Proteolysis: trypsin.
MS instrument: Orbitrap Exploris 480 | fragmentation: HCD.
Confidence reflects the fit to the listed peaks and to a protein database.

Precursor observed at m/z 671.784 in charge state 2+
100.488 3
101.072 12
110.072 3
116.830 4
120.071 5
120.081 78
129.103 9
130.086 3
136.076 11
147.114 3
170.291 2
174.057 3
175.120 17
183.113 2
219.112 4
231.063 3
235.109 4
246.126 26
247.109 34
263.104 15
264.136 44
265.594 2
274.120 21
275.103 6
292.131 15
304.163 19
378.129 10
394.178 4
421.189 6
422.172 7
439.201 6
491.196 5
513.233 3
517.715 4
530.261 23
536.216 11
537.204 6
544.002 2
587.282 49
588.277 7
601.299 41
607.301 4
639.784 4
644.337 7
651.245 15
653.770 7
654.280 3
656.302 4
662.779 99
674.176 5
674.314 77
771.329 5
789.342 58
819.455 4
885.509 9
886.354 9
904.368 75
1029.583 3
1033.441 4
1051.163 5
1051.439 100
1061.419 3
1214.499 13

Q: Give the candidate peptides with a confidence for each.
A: QYFDDSGPEER
Assignment confidence: 0.99

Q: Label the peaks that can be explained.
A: 101.072 a1, 120.081 imm F, 136.076 imm Y, 175.120 y1, 231.063 internal DD, 235.109 internal FD-CO, 263.104 internal FD, 264.136 a2, 274.120 b2-H2O, 275.103 b2-NH3, 292.131 b2, 304.163 y2, 378.129 internal FDD, 421.189 b3-H2O, 422.172 b3-NH3, 439.201 b3, 513.233 y4-NH3, 517.715 y9-NH3²⁺, 530.261 y4, 536.216 b4-H2O, 537.204 b4-NH3, 587.282 y5, 651.245 b5-H2O, 656.302 y6-H2O, 662.779 parent-H2O²⁺, 674.314 y6, 771.329 y7-H2O, 789.342 y7, 886.354 y8-H2O, 904.368 y8, 1051.439 y9, 1214.499 y10

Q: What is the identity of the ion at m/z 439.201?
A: m/z 439.201, ion b3, the first 3 residues (QYF), charge 1+.

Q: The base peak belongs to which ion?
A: At m/z 1051.439: y9, corresponding to the last 9 residues (FDDSGPEER), charge 1+.

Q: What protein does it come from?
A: Dissimilatory sulfite reductase (Desulfoviridin), alpha/beta subunit (DEACI_2560, A0A8S0W8K8), residues 189 to 199.